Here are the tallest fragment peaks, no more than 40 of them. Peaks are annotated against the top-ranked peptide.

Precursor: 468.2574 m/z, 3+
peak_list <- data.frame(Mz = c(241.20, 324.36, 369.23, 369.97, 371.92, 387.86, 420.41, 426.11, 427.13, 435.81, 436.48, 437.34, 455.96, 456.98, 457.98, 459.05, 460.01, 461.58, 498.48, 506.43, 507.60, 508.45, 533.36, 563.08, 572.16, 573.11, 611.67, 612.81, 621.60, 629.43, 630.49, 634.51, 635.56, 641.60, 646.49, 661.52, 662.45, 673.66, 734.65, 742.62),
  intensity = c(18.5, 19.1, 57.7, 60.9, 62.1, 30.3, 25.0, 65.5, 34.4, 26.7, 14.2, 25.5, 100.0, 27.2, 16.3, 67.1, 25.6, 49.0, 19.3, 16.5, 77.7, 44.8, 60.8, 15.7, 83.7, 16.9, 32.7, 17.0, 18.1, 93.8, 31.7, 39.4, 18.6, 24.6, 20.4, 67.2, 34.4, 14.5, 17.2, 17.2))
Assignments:
241.20,b2-NH3
371.92,b6++
387.86,y6++
420.41,y3
533.36,y4
661.52,y5
662.45,y5 13C
742.62,b6
Putative IDs:
* KEEEILQLWSK (confidence 99%)
Modified residues: none | Elemental formula: C64H103N15O20 | Calculated mass: 1401.7504 Da | Precursor mass error: -0.0 ppm | Cleavages seen: 4 of 10 | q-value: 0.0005

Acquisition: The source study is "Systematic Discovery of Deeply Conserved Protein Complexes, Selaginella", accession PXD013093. In terms of species, the sample is from Selaginella moellendorffii. Sample conditions: run type: fraction series; material: green tissue; extract: native protein extract, size exclusion chromatography; fraction: SEC fraction 20. Cleaved with trypsin. Measured on Orbitrap Fusion Lumos. Low-resolution MS/MS; allow 0.5 m/z on fragment masses.